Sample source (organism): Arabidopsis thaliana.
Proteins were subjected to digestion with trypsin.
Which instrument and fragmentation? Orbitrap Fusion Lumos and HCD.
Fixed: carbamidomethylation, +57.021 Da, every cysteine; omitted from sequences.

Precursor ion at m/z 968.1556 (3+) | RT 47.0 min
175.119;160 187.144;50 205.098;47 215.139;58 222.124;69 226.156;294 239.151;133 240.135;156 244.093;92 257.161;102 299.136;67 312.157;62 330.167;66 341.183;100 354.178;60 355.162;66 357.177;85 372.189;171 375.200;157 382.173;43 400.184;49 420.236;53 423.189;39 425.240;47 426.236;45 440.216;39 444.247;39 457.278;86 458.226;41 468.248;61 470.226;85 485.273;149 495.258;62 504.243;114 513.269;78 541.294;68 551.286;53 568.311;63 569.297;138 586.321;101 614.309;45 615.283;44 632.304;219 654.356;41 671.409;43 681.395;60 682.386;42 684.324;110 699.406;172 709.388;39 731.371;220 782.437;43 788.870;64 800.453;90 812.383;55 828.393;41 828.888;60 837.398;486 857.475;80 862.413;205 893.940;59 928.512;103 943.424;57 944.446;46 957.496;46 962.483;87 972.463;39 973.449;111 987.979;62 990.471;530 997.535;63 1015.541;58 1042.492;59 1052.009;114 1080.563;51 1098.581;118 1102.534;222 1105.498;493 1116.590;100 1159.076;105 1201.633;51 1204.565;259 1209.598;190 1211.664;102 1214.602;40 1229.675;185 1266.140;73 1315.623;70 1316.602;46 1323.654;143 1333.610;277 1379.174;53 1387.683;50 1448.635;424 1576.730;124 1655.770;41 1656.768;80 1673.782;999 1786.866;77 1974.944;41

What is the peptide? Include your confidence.
KQDITITGASTLPKDEVDQMVQEAER (0.99)

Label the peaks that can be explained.
1673.78 [y14], 990.47 [y8], 1105.50 [y9], 837.40 [y14++], 1448.64 [y12], 226.16 [internal PK], 1333.61 [y11], 1204.57 [y10], 1102.53 [y20++], 731.37 [y6], 632.30 [y5], 862.41 [y7], 1209.60 [y22++], 1229.68 [b12], 699.41 [b6], 372.19 [b3], 175.12 [y1], 375.20 [y3], 240.14 [b2-NH3], 485.27 [b4], 1323.65 [y24++], 569.30 [b5-NH3], 239.15 [b2-H2O], 1576.73 [y13], 1098.58 [b11-H2O], 1052.01 [y19++], 504.24 [y4], 973.45 [y8-NH3], 684.32 [internal PKDEVD], 1159.08 [y21++], 928.51 [b9], 1211.66 [b12-H2O], 257.16 [b2], 586.32 [b5], 1116.59 [b11], 341.18 [internal PKD], 244.09 [internal QD], 800.45 [b7], 962.48 [prec-NH3+++], 457.28 [a4], 357.18 [internal QDI], 470.23 [internal PKDE], 857.48 [b8], 1656.77 [y14-NH3], 1786.87 [y15], 1266.14 [y23++], 355.16 [b3-NH3], 330.17 [internal DIT], 788.87 [y13++], 997.54 [b10-H2O], 568.31 [b5-H2O], 312.16 [internal DIT-H2O], 987.98 [y17++], 468.25 [b4-NH3], 681.40 [b6-H2O], 828.89 [y14-NH3++], 354.18 [b3-H2O], 893.94 [y15++], 215.14 [internal IT], 1015.54 [b10], 1379.17 [y25-NH3++], 420.24 [b8-H2O++], 187.14 [internal IT-CO], 1387.68 [y25++], 671.41 [a6], 782.44 [b7-H2O], 1974.94 [y17], 1655.77 [y14-H2O], 458.23 [internal QDIT], 828.39 [y14-H2O++], 972.46 [y8-H2O]

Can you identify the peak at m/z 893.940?
The ion y15++ accounts for m/z 893.940: the last 15 residues (LPKDEVDQMVQEAER), charge 2+.

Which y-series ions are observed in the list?
y1, y3, y4, y5, y6, y7, y8, y9, y10, y11, y12, y13, y14, y15, y17, y19, y20, y21, y22, y23, y24 and y25.